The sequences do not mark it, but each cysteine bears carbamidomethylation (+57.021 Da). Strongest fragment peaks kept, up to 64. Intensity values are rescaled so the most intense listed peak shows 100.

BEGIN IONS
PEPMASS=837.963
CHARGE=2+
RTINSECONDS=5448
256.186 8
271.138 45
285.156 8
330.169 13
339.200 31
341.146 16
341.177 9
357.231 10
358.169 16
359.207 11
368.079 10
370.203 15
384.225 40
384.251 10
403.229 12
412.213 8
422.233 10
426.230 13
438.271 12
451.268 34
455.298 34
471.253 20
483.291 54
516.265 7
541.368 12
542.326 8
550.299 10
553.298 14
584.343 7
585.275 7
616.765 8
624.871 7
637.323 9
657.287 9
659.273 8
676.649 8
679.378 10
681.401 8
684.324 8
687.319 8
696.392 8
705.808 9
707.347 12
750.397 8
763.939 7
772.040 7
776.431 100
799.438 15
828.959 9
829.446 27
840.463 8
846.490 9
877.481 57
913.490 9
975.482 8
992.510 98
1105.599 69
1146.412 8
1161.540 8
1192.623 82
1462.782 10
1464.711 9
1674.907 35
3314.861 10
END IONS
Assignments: 271.138 -> VGN internal | 330.169 -> LDT internal | 384.225 -> b4+ | 451.268 -> y3+ | 455.298 -> a5+ | 483.291 -> b5+ | 553.298 -> y9++ | 679.378 -> y5+ | 776.431 -> y6+ | 828.959 -> precursor-H2O++ | 829.446 -> precursor-NH3++ | 877.481 -> y7+ | 975.482 -> y8-NH3+ | 992.510 -> y8+ | 1105.599 -> y9+ | 1192.623 -> y10+ | 1674.907 -> precursor+
Candidates:
#1 IVGNVSLDTPLDYLR | confident
PTMs: none
Monoisotopic mass: 1673.8988 Da
Matched intensity: 60%
Bond coverage: 8 of 14
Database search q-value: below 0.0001
From protein: Intermembrane lipid transfer protein vps1302 (vps1302, O42926)
Position in protein: 313-327
Measured neutral mass: 1673.911 Da
Order taken from the database: I1-N4, L11-D12, Y13-R15

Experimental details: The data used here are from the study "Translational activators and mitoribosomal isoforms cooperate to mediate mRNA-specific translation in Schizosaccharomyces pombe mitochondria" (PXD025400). The sample under study is from Schizosaccharomyces pombe 927. Sample conditions: material: mitochondria; extract: anti-cMyc immunoprecipitate. The protein sample was treated with trypsin for digestion. Data acquired on timsTOF Pro.